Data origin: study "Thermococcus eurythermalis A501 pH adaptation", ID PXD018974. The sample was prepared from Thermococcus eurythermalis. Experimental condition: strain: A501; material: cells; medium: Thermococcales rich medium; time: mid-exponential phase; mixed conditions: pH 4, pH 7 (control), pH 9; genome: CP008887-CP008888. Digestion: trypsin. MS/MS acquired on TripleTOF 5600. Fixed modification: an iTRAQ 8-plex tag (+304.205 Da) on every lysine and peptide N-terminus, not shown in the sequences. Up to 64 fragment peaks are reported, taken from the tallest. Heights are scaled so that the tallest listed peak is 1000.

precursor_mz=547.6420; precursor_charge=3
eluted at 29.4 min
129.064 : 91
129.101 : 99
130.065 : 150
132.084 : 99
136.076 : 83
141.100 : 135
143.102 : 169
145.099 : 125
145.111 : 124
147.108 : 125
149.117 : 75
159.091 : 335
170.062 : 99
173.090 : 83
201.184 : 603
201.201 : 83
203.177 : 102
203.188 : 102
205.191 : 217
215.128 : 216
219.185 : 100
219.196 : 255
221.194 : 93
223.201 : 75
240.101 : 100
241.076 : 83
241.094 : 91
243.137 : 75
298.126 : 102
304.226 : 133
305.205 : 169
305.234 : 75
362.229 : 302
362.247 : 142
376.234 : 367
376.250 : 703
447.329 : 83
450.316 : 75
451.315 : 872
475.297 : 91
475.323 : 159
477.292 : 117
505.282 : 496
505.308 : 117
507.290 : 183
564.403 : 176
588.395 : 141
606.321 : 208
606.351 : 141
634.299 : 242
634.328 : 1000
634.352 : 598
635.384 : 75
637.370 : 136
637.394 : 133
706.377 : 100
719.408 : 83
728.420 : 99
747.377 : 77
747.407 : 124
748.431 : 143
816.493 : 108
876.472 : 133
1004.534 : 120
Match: AEEIEQWK
Assignment confidence: high, 99%
PTMs: only the fixed ones
Formula: C60[13C]14H117N17[15N]2O22
Monoisotopic mass: 1639.9031 Da
Error: +0.7 ppm
Bond coverage: 7 of 7
Protein: Radical SAM core domain-containing protein (TEU_01410, A0A097QRK0)
Residues the ladder does not order: none
Fragment matches: y1 = 451.32 | y2 = 637.39 | b1 = 376.25 | b2 = 505.28 | b3 = 634.33 | b4 = 747.41 | b5 = 876.47 | b6 = 1004.53 | y3-NH3 = 748.43 | a2 = 477.29 | a3 = 606.35 | imm W = 159.09